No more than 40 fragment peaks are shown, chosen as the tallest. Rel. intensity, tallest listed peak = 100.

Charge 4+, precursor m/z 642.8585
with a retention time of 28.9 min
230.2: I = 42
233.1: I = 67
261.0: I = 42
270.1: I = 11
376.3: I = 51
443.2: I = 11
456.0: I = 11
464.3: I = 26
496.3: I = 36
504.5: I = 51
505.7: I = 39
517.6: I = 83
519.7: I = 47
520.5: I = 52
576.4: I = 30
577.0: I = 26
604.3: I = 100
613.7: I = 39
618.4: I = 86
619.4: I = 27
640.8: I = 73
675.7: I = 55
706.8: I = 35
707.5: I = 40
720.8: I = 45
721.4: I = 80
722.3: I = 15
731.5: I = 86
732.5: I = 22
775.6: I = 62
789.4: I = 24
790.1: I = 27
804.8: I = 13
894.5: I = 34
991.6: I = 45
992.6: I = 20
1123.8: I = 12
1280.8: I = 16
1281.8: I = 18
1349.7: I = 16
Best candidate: [TMT6plex]-VRPITNQIEC[Carbamidomethyl]HPYLNQK[TMT6plex]
P(correct): 99%
PTMs: a TMT 6/10/11-plex tag on the N-terminus, carbamidomethylation on C10 and a TMT 6/10/11-plex tag on K17
Chemical formula: C108[13C]8H188N30[15N]2O31S
Monoisotopic mass: 2567.4048 Da
Precursor mass error: +0.0 ppm
Explained intensity: 46%
Bond coverage: 11 of 16
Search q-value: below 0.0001
Residues the ladder does not order: V1-N6
Annotation: 618.4: y3, 731.5: y4, 640.8: b9++, 376.3: y1, 504.5: y2, 519.7: b7++, 991.6: y6, 720.8: b10++, 613.7: b13+++, 496.3: y6++, 894.5: y5, 576.4: b8++, 619.4: y3 isotope, 789.4: b11++, 732.5: y4 isotope, 992.6: y6 isotope, 1280.8: b9, 456.0: b6++

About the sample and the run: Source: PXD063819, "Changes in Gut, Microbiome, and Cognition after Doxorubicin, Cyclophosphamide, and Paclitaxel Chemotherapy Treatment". This one is from Mus musculus. Enzyme used for proteolysis: trypsin. Spectra from Orbitrap Eclipse. Fragment tolerance: 0.5 m/z.